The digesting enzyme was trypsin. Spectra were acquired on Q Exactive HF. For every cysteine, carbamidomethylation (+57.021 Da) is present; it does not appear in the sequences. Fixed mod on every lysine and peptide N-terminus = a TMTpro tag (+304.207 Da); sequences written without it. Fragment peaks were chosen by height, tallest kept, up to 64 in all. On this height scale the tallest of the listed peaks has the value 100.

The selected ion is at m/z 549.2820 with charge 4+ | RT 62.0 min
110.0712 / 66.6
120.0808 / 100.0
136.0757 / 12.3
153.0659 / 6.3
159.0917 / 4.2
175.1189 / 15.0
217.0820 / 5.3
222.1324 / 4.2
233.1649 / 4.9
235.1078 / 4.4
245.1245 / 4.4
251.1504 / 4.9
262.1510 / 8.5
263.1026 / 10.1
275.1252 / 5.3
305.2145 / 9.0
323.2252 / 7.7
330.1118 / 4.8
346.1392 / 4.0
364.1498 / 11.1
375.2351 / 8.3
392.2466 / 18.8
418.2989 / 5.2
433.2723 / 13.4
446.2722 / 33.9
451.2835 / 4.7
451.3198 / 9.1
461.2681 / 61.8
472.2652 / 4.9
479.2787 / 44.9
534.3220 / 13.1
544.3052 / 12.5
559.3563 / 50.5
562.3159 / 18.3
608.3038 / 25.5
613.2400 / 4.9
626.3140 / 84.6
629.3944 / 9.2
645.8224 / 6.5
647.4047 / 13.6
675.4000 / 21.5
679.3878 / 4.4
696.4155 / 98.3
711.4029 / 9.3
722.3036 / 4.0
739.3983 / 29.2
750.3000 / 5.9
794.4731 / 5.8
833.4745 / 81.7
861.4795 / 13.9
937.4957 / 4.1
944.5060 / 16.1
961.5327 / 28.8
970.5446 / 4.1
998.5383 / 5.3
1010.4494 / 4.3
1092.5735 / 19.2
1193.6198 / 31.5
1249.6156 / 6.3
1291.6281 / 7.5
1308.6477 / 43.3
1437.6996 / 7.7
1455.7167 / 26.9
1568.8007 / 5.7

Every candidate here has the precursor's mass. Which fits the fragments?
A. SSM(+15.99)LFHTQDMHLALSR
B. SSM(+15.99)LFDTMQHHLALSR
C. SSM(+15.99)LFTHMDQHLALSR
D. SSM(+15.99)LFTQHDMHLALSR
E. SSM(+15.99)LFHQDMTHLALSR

(B)
b and y ions that find a matching peak: 13 for A, 17 for B, 13 for C, 13 for D and 13 for E.

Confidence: 0.99
Assignments: 110.0712 -> H immonium | 120.0808 -> F immonium | 175.1189 -> y_1 | 217.0820 -> int(DT) | 235.1078 -> int(FD-CO) | 245.1245 -> y_2-NH3 | 251.1504 -> int(HL) | 262.1510 -> y_2 | 263.1026 -> int(FD) | 275.1252 -> int(HH) | 305.2145 -> intact tag | 346.1392 -> int(FDT-H2O) | 364.1498 -> int(FDT) | 375.2351 -> y_3 | 392.2466 -> b_1 | 446.2722 -> y_4 | 451.2835 -> a_2 | 461.2681 -> b_2-H2O | 472.2652 -> y_8-H2O 2+ | 479.2787 -> b_2 | 559.3563 -> y_5 | 562.3159 -> b_3-CH4SO | 608.3038 -> b_3-H2O | 626.3140 -> b_3 | 645.8224 -> y_11-H2O 2+ | 675.4000 -> b_4-CH4SO | 679.3878 -> y_6-NH3 | 696.4155 -> y_6 | 711.4029 -> a_4 | 739.3983 -> b_4 | 833.4745 -> y_7 | 937.4957 -> b_6-CH4SO | 944.5060 -> y_8-NH3 | 961.5327 -> y_8 | 1092.5735 -> y_9 | 1193.6198 -> y_10 | 1291.6281 -> y_11-NH3 | 1308.6477 -> y_11 | 1437.6996 -> y_12-H2O | 1455.7167 -> y_12 | 1568.8007 -> y_13